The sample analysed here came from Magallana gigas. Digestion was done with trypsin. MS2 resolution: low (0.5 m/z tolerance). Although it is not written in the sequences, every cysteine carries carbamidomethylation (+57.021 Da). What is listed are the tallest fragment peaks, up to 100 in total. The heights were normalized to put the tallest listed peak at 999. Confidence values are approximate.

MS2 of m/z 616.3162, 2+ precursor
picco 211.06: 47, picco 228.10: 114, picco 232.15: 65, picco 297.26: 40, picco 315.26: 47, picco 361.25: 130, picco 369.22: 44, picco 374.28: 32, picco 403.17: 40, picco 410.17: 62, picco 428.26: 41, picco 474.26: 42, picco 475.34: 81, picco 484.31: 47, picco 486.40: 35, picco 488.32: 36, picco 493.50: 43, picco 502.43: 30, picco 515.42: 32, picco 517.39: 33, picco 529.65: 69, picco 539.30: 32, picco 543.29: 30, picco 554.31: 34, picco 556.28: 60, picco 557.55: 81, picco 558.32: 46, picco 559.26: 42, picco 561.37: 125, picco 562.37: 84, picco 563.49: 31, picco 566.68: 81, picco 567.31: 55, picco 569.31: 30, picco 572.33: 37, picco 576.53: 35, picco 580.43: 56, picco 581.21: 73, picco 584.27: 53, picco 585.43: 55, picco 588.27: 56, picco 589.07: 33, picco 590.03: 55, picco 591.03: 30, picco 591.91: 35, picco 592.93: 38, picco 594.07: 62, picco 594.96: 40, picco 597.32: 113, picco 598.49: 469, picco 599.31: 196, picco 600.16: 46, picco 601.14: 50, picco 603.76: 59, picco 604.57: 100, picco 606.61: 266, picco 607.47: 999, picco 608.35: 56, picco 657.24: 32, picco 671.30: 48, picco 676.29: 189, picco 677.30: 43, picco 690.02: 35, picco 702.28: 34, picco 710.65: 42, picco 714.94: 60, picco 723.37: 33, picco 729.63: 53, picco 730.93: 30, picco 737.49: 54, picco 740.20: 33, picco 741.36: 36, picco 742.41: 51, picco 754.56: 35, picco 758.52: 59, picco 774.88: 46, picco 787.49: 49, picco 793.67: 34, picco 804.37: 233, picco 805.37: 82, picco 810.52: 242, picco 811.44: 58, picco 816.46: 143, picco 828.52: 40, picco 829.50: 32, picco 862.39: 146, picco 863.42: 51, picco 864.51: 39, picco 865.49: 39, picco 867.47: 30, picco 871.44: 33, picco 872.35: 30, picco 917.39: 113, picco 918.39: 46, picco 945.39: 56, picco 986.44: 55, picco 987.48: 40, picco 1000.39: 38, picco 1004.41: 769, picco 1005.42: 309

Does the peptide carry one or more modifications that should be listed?
Nope.

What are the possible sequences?
VQSLQDSIEGR
Posterior probability: 0.99

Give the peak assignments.
precursor-H2O++: 607.47
y9: 1004.41
y9 isotope: 1005.42
y7: 804.37
y6: 676.29
y3: 361.25
y5: 561.37
b2: 228.10
y8: 917.39
y7 isotope: 805.37
y10++: 566.68
y2: 232.15
b4-H2O: 410.17
b5: 556.28
y9-H2O: 986.44
b6: 671.30
b2-NH3: 211.06
y8 isotope: 918.39
y6 isotope: 677.30
y4: 474.26
b4: 428.26
b9: 1000.39
b7-NH3: 741.36
b8: 871.44
b5-NH3: 539.30
y5-H2O: 543.29

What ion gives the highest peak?
m/z 607.47 is assigned as precursor-H2O++, that is, the whole peptide after loss of water.

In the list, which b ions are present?
b2, b4, b5, b6, b8 and b9.